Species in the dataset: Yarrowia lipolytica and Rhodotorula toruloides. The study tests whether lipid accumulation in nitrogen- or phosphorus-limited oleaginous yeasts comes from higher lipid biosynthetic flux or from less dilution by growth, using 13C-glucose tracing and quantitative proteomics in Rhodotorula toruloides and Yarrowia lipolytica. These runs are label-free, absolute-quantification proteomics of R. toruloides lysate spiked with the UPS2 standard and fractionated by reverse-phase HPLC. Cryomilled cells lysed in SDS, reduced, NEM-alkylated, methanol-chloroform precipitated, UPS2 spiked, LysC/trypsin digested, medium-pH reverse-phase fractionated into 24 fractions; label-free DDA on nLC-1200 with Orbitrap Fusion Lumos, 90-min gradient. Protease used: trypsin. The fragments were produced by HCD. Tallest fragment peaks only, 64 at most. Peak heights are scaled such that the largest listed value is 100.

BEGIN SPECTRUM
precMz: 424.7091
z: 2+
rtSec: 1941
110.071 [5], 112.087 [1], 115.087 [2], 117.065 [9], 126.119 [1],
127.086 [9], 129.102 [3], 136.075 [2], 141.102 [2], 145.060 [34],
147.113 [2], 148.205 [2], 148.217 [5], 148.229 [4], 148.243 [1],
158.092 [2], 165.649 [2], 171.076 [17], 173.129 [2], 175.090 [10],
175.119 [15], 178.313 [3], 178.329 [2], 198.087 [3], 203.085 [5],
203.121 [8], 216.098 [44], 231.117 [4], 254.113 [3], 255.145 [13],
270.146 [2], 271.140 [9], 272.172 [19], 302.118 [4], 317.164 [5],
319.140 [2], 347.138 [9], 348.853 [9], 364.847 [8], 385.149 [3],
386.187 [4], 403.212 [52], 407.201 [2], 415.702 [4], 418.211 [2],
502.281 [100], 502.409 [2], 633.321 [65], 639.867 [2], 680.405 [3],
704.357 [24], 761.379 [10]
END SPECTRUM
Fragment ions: 175.119 is y1 +R, 272.172 is y2 +P, 403.212 is y3 +M, 502.281 is y4 +V, 633.321 is y5 +M, 317.164 is y5 2+, 704.357 is y6 +A, 761.379 is y7 +G, 145.060 is b2 +SG, 216.098 is b3 +A, 347.138 is b4 +M, 158.092 is y1-NH3, 255.145 is y2-NH3, 386.187 is y3-NH3, 198.087 is b3-H2O, 117.065 is a2, 415.702 is p-H2O 2+, 175.090 is internal AM-CO, 203.085 is internal AM, 203.121 is internal MV-CO, 231.117 is internal MV, 112.087 is immonium R-NH3
Ranking:
#1 SGAMVMPR (prob. 99%)
PTMs: none
Formula: C34H61N11O10S2
Monoisotopic mass: 847.4044 Da
Mass error: -0.9 ppm
Explained intensity: 79%
Backbone bonds with an ion: 7 of 7
Observed mass: 847.404 Da
Residues the ladder does not order: none